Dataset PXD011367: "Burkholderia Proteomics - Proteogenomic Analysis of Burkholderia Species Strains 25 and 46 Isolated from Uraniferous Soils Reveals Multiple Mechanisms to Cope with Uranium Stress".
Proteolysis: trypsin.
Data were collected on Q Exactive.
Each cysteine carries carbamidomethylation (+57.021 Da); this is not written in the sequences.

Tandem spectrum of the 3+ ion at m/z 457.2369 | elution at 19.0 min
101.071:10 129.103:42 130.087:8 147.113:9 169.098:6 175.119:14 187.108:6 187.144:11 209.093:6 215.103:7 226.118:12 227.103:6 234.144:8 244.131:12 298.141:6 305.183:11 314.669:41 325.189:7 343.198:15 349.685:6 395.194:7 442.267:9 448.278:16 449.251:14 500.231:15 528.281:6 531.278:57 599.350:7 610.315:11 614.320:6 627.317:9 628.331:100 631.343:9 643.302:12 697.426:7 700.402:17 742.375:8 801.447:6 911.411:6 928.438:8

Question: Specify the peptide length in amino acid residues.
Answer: It has 13 residues.

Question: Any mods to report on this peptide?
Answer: Yes. To be listed: deamidation on N5.

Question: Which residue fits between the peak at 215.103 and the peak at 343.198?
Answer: The gap amounts to 128.095; the matching residue is lysine (K) at residue mass 128.095.

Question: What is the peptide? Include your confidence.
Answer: VDKVN[Deamidated]GQPPEASK (prob. 0.90)

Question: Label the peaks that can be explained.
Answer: 101.071 = imm. Q; 129.103 = y_1-H2O; 130.087 = y_1-NH3; 147.113 = y_1; 187.108 = a_2; 209.093 = internal-PE-H2O; 215.103 = b_2; 226.118 = internal-QP; 227.103 = internal-PE; 234.144 = y_2; 244.131 = internal-DK; 298.141 = internal-PEA; 305.183 = y_3; 314.669 = y_6++; 325.189 = b_3-H2O; 343.198 = b_3; 395.194 = internal-PPEA; 442.267 = b_4; 531.278 = y_5; 610.315 = y_6-H2O; 614.320 = b_6; 628.331 = y_6; 742.375 = b_7; 911.411 = y_9-NH3; 928.438 = y_9

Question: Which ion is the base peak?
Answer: m/z 628.331 is y_6: the last 6 residues (PPEASK), charge 1+.

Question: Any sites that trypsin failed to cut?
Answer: n = 1; after K3.

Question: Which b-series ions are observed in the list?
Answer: b2, b3, b4, b6 and b7.